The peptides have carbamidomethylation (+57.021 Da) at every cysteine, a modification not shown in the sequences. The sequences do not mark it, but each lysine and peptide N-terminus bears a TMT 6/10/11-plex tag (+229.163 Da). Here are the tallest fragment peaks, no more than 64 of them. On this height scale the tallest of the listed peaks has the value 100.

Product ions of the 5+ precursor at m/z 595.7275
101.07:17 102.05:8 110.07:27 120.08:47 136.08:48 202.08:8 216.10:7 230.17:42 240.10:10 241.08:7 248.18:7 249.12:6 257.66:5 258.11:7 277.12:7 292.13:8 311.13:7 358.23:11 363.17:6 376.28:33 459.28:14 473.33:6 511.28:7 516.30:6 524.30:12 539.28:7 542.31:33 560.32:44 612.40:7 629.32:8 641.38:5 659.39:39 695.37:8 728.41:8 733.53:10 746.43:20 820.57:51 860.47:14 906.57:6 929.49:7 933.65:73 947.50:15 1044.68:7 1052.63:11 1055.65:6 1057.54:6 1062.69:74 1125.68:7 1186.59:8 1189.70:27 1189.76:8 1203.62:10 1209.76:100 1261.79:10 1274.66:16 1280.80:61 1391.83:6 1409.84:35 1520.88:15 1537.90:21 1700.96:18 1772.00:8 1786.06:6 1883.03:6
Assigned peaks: {"y1": 376.28, "y2": 733.53, "y3": 820.57, "y4": 933.65, "y5": 1062.69, "y6": 1209.76, "y7": 1280.80, "y8": 1409.84, "y9": 1537.90, "y10": 1700.96, "y11": 1772.00, "b1": 358.23, "b2": 459.28, "b3": 560.32, "b4": 659.39, "b5": 746.43, "b6": 860.47, "b7": 947.50, "b9": 1203.62, "b10": 1274.66, "y5-H2O": 1044.68, "y8-H2O": 1391.83, "y9-NH3": 1520.88, "y12-NH3": 1883.03, "b3-H2O": 542.31, "b4-H2O": 641.38, "b5-H2O": 728.41, "b7-H2O": 929.49, "b8-H2O": 1057.54, "b9-NH3": 1186.59, "internal-SN": 202.08, "internal-SQ": 216.10, "internal-QE-H2O": 240.10, "internal-FE-CO": 249.12, "internal-QE": 258.11, "internal-FE": 277.12, "internal-YQ": 292.13, "internal-QAY": 363.17, "immonium Q": 101.07, "immonium E": 102.05, "immonium F": 120.08, "immonium Y": 136.08, "cleaved tag": 230.17}
Proposed peptides:
1) QTTVSNSQQAYQEAFEISKK (prob. 99%)
Mass error: -0.2 ppm; Cleavages seen: 18 of 19; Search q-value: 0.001; Species: Homo sapiens; Neutral mass: 2973.601 Da

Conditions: Sample: Homo sapiens. Recorded for this sample: material: esophageal biopsy; multiplexed: Barrett's esophagus, paired adjacent normal and non-Barrett's control biopsies. The digestion used trypsin. The data come from Q Exactive HF-X. Charge deconvolution was applied to those fragments whose charge was readable.